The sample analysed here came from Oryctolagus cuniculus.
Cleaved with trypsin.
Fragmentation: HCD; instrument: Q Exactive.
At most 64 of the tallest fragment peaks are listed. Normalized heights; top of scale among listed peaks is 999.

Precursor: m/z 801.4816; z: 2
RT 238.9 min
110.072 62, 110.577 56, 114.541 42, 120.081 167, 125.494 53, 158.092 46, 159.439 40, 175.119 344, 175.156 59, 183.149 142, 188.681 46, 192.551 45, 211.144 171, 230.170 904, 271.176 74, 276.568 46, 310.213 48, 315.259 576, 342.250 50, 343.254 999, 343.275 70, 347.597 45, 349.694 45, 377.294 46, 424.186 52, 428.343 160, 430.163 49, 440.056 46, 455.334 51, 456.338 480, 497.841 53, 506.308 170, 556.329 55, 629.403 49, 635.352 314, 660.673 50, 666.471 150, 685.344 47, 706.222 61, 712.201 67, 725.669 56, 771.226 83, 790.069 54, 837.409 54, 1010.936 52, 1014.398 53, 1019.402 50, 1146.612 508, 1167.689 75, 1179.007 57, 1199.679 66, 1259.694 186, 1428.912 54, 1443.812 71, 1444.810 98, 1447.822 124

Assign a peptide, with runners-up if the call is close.
1) (+229.16)-LLPLVSDEAFIR - 99%

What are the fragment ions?
120.081: F immonium
158.092: y1-NH3
175.119: y1
183.149: LP-CO internal
211.144: LP internal
230.170: whole tag
271.176: y2-NH3
310.213: PLV internal
315.259: a1
343.254: b1
428.343: a2
456.338: b2
506.308: y4
635.352: y5
666.471: b4
837.409: y7
1146.612: y10
1167.689: b9
1259.694: y11

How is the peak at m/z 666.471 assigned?
mz=666.471; ion=b4; description=the first 4 residues (LLPL), charge 1+

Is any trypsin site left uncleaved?
Missed cleavages: none.